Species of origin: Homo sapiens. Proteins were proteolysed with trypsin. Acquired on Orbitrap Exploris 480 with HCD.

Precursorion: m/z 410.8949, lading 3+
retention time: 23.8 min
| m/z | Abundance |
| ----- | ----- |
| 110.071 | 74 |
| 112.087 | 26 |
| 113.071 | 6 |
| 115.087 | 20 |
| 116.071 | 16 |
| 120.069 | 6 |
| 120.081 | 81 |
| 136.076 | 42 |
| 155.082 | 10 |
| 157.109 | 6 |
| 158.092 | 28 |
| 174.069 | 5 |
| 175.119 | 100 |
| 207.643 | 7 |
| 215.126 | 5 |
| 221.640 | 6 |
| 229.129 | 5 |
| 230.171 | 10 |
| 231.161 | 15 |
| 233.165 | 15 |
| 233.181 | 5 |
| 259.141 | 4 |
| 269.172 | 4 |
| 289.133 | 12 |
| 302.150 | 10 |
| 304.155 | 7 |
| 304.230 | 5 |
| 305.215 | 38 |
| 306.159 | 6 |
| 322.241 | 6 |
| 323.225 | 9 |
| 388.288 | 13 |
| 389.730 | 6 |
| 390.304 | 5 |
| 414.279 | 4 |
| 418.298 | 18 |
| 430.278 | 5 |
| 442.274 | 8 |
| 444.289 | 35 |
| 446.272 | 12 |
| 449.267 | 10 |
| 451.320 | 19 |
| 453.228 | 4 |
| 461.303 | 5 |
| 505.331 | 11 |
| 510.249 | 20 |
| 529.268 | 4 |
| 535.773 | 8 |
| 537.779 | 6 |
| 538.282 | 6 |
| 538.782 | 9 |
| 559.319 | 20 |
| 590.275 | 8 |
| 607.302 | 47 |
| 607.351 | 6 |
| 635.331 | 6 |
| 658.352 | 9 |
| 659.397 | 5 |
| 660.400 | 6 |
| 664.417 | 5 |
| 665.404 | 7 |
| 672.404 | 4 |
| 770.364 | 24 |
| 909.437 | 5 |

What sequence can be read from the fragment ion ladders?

The neutral mass of the precursor (m/z 410.8949, 3+) is 1229.663 Da.

y series (read from the C-terminus; start 19.018, water plus a proton):
y1 175.119: +156.101 = R
y2 306.159: +131.040 = M
y3 453.228: +147.069 = F
y4 510.249: +57.021 = G
y5 607.302: +97.053 = P
y6 770.364: +163.062 = Y
Spacing between the final y ion and MH+: 460.31 = R with the terminal +304.21

The matching peptide is (+304.21)-RYPGFMR; 1229.666 Da is its calculated mass.

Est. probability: 0.99
Peak assignments: [(175.119, "y(1)"), (120.081, "immonium F"), (607.302, "y(5)"), (136.076, "immonium Y"), (305.215, "intact tag"), (158.092, "y(1)-17"), (112.087, "immonium R-17"), (770.364, "y(6)"), (510.249, "y(4)"), (231.161, "b(1)^2"), (289.133, "y(2)-17"), (302.150, "internal PGF"), (155.082, "internal PG"), (590.275, "y(5)-17"), (304.155, "y(5)^2"), (607.351, "b(2)-17"), (389.730, "b(4)^2"), (157.109, "y(1)-18"), (306.159, "y(2)"), (453.228, "y(3)")]